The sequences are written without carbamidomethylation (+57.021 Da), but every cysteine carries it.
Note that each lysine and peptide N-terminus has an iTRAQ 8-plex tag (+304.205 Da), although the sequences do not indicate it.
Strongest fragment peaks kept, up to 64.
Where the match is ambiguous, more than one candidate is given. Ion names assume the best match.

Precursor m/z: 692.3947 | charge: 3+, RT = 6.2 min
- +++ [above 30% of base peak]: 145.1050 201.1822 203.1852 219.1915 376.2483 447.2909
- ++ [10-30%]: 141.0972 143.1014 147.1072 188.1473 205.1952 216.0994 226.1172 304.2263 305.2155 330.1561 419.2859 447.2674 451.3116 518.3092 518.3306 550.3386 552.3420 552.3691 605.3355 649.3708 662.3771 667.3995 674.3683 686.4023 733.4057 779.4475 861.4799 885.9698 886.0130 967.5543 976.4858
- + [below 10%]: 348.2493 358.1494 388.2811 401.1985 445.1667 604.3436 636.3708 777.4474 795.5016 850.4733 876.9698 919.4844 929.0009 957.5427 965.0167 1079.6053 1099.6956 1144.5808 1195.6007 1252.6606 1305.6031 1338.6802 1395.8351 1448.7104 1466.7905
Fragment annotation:
- y1+ +K, 451.3116
- y2+ +T, 552.3691
- y3+ +D, 667.3995
- y4+ +K, 1099.6956
- y6++ +GD, 636.3708
- y10++, 779.4475
- y12++ +AA, 850.4733
- b1+ +A, 376.2483
- b2+ +A, 447.2909
- b3+ +A, 518.3306
- b5+ +SG, 662.3771
- b6+ +A, 733.4057
- b8+ +AG, 861.4799
- b9+ +D, 976.4858
- y3-H2O+, 649.3708
- a1+, 348.2493
- a2+, 419.2859
- parent-H2O+++, 686.4023
- int ASG, 216.0994
- cleaved tag, 305.2155
Potential peptides:
  AAASGAAGDKDTK	0.99
Elemental formula: C67[13C]21H151N24[15N]3O29 | Calculated mass: 2074.1787 Da | Explained intensity: 37% | Cleavages seen: 11 of 12 | From protein: Cytoskeleton-associated protein 5 (Ckap5, A0A8I6ALB1) | Protein positions: 521-533 | Stretches of unproven order: S4-G5

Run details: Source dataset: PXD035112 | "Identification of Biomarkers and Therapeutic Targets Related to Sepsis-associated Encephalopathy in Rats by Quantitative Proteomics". The specimen is from Rattus norvegicus. Recorded for this sample: strain: Sprague-Dawley; material: whole brain tissue; time: 24 h after surgery; mixed groups: cecal ligation and puncture sepsis and sham surgery. Proteolytic enzyme: trypsin. The data come from TripleTOF 5600.